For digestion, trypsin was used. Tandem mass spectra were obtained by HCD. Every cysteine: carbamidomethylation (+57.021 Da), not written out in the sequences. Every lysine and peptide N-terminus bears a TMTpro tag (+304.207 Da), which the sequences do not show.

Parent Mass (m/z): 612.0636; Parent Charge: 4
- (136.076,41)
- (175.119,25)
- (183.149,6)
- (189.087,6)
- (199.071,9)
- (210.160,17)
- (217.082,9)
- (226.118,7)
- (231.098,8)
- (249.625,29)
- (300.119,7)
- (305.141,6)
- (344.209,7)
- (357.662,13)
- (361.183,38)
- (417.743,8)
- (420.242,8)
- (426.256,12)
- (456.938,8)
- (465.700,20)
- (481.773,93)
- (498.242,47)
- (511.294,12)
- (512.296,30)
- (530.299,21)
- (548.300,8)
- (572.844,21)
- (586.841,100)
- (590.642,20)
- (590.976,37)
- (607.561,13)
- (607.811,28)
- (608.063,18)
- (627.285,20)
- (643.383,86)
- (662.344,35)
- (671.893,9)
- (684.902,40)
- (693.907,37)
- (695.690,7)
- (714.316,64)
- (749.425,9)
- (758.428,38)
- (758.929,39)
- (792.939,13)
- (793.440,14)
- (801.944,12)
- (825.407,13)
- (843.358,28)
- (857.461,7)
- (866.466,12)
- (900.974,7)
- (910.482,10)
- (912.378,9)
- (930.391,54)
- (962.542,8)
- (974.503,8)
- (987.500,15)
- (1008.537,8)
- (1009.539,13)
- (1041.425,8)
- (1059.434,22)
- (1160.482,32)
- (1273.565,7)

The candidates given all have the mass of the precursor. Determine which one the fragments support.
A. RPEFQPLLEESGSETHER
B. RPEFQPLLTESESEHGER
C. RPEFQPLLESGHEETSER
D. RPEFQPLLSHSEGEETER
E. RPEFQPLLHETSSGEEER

Option B, RPEFQPLLTESESEHGER. Matching b and y ions: 10 for A, 26 for B, 10 for C, 10 for D and 10 for E.

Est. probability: 98%
Assignments:
mz,ion
175.119,y1
189.087,ES-CO internal
199.071,ES-H2O internal
217.082,ES internal
226.118,QP internal
231.098,TE internal
249.625,y4^2+
305.141,y5-H2O^2+
344.209,b3^2+
357.662,y6^2+
361.183,y3
417.743,b4^2+
465.700,y8^2+
481.773,b5^2+
498.242,y4
530.299,b6^2+
586.841,b7^2+
607.561,precursor-H2O^4+
607.811,precursor-NH3^4+
608.063,precursor-NH3^4+ 13C
627.285,y5
643.383,b8^2+
684.902,b9-H2O^2+
693.907,b9^2+
695.690,b15^3+
714.316,y6
749.425,b10-H2O^2+
758.428,b10^2+
758.929,b10^2+ 13C
792.939,b11-H2O^2+
793.440,b11-H2O^2+ 13C
801.944,b11^2+
843.358,y7
857.461,b12-H2O^2+
866.466,b12^2+
900.974,b13-H2O^2+
912.378,y8-H2O
930.391,y8
962.542,b5
974.503,b14^2+
1041.425,y9-H2O
1059.434,y9
1160.482,y10
1273.565,y11